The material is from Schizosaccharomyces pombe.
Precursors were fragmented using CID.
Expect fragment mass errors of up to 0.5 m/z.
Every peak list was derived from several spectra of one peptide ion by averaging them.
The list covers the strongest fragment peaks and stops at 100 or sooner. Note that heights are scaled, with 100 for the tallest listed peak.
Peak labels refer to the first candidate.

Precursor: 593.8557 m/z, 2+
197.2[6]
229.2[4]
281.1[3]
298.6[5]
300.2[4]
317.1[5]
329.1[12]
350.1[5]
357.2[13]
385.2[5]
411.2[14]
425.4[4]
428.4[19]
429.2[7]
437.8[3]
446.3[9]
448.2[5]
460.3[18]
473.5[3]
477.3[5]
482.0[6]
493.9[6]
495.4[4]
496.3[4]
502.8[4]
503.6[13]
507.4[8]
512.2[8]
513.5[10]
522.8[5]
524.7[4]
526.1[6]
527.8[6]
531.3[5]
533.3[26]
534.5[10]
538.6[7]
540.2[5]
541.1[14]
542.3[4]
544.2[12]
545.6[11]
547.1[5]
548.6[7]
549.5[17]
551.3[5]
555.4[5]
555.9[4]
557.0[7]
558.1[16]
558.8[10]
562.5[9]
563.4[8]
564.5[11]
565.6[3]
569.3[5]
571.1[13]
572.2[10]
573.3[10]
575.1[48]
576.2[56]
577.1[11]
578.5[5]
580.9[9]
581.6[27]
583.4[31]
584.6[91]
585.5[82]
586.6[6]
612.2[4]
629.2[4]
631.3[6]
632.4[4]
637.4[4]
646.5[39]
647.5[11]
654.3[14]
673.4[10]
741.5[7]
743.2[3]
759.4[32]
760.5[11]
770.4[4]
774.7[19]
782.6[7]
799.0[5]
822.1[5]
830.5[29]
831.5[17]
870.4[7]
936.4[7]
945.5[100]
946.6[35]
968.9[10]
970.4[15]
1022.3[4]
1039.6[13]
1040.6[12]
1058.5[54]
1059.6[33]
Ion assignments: y3 +VAK at 317.1, y4 +E at 446.3, y5 +S at 533.3, y6 +L at 646.5, y7 +I at 759.4, y8 +A at 830.5, y9 +D at 945.5, y10 +I at 1058.5, b3 +KID at 357.2, b4 +A at 428.4, b6 +IL at 654.3, b8 +SE at 870.4, y3-NH3 at 300.2, b4-NH3 at 411.2, b6-NH3 at 637.4, a3 at 329.1, precursor-H2O(2+) at 584.6, y6 13C at 647.5, y7 13C at 760.5, y8 13C at 831.5, y9 13C at 946.6, y10 13C at 1059.6
Top candidate: KIDAILSEVAK [0.99]
Chemical formula: C53H95N13O17; Matched intensity: 43%; Source protein: Glutamate--cysteine ligase (gcs1, Q09768); Location: 105-115; Protein's organism: Schizosaccharomyces pombe